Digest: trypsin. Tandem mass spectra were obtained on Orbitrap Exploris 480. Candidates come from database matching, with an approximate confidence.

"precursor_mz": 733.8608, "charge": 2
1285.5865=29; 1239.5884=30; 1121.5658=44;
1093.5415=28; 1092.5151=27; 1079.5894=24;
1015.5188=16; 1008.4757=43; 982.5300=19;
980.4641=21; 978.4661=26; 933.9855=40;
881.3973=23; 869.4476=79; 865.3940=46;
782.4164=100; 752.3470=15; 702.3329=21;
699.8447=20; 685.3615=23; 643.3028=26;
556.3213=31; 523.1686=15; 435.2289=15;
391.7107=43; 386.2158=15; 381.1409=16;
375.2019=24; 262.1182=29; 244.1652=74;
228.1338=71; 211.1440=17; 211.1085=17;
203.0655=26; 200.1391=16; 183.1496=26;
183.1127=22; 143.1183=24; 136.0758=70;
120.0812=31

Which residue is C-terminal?
K, that is, lysine.

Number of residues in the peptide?
Number of residues: 12.

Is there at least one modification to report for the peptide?
Nope.

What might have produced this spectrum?
- INFNLYEDDVPK - 99%

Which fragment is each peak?
244.1652 is y2 | 702.3329 is y6 | 865.3940 is y7 | 1092.5151 is y9 | 1239.5884 is y10 | 228.1338 is b2 | 375.2019 is b3 | 211.1085 is b2-NH3 | 200.1391 is a2 | 523.1686 is internal-YEDD | 120.0812 is F immonium | 136.0758 is Y immonium
Probable second peptide in the scan: GIYPYREELPISPEGNPLR [z=3] - 556.3213 is y5 | 685.3615 is y6 | 782.4164 is y7 | 869.4476 is y8 | 982.5300 is y9 | 1008.4757 is b8 | 1079.5894 is y10 | 1121.5658 is b9